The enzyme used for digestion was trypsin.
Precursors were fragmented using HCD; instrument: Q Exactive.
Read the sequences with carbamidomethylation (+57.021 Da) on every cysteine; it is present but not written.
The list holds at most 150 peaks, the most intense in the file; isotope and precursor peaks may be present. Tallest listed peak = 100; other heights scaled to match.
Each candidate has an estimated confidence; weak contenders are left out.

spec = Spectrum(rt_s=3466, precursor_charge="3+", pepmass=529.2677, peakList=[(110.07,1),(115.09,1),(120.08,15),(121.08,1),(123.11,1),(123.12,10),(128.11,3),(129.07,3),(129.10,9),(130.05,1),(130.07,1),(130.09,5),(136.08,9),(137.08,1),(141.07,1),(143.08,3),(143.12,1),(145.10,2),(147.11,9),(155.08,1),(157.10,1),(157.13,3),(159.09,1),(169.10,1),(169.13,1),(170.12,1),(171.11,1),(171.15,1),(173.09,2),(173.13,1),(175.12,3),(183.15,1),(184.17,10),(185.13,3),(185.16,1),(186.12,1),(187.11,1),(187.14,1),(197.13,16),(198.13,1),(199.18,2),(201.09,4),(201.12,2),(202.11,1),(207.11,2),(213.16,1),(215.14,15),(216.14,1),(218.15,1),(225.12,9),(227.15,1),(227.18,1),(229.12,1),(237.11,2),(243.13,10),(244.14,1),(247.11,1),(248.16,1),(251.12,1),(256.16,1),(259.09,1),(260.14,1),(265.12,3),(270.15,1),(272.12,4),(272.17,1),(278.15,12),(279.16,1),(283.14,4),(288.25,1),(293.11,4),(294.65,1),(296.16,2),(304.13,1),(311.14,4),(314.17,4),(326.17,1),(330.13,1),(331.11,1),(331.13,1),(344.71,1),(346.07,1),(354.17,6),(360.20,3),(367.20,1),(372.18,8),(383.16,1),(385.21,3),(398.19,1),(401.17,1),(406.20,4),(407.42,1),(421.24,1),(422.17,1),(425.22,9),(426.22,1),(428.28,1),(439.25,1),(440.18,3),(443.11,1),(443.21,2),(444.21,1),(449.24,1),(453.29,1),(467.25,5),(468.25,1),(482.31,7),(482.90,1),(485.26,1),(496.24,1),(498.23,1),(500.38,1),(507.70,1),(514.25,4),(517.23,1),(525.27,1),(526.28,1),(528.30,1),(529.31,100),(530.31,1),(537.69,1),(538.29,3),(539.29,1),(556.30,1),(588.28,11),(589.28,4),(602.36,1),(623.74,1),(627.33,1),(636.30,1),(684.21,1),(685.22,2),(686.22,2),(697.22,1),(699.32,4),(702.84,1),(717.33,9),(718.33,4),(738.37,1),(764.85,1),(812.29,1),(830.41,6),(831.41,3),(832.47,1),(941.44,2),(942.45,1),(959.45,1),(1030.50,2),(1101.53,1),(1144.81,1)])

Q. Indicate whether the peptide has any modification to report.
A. No modification to report.

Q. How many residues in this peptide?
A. 13 amino acid residues.

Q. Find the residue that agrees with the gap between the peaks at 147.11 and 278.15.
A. Gap 131.04: methionine (M), residue mass 131.04.

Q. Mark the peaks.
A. [(147.11, "y1"), (278.15, "y2"), (425.22, "y3"), (588.28, "y4"), (294.65, "y4 2+"), (717.33, "y5"), (830.41, "y6"), (959.45, "y7"), (1030.50, "y8"), (1101.53, "y9"), (243.13, "b2"), (372.18, "b3"), (485.26, "b4"), (556.30, "b5"), (627.33, "b6"), (129.10, "y1-H2O"), (130.09, "y1-NH3"), (260.14, "y2-H2O"), (699.32, "y5-H2O"), (941.44, "y7-H2O"), (225.12, "b2-H2O"), (354.17, "b3-H2O"), (467.25, "b4-H2O"), (538.29, "b5-H2O"), (738.37, "b7-H2O"), (215.14, "a2"), (528.30, "a5"), (115.09, "internal AA-CO"), (143.08, "internal AA"), (157.13, "internal IA-CO"), (173.09, "internal AE-CO"), (185.13, "internal IA"), (201.09, "internal AE"), (256.16, "internal IAA"), (265.12, "internal EY-CO"), (272.12, "internal AAE"), (283.14, "internal YF-CO"), (293.11, "internal EY"), (296.16, "internal EIA-H2O"), (311.14, "internal YF"), (314.17, "internal EIA"), (385.21, "internal EIAA"), (406.20, "internal LEY"), (422.17, "internal EYF-H2O"), (440.18, "internal EYF"), (443.21, "internal AELE"), (120.08, "immonium F"), (136.08, "immonium Y"), (121.08, "immonium F isotope"), (137.08, "immonium Y isotope"), (216.14, "a2 isotope"), (244.14, "b2 isotope"), (279.16, "y2 isotope"), (426.22, "y3 isotope"), (444.21, "internal AELE isotope"), (468.25, "b4-H2O isotope"), (539.29, "b5-H2O isotope"), (589.28, "y4 isotope"), (718.33, "y5 isotope"), (831.41, "y6 isotope"), (942.45, "y7-H2O isotope")]

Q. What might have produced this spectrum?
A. EIEIAAELEYFMK, 98%